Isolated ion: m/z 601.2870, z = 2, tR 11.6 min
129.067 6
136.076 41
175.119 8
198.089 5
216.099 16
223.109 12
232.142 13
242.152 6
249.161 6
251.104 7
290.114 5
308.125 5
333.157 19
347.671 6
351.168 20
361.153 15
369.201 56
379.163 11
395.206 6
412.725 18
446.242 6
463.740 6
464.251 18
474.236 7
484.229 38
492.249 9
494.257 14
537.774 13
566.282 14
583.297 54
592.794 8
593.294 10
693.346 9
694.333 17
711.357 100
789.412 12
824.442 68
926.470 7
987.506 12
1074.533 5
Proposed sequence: M[Oxidation]QHSLDDAIR
Posterior probability: 0.90
Runners-up: none
Modified residues: oxidation on M1
Error: +3.1 ppm
Share of listed intensity explained: 5%
Bonds covered: 3 of 9
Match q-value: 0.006
Source protein: L-glutamate gamma-semialdehyde dehydrogenase (C3Y92_01280, A0A4V0YQD7)
Observed mass: 1200.559 Da
Matched peaks:
* 175.119 = y1
* 395.206 = y7^2+
* 463.740 = y8^2+
* 789.412 = y7
* 926.470 = y8

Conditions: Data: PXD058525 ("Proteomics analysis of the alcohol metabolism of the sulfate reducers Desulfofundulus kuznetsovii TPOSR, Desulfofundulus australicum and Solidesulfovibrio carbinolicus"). The enzyme used for digestion was trypsin. MS/MS on Orbitrap Exploris 480, fragmentation by HCD.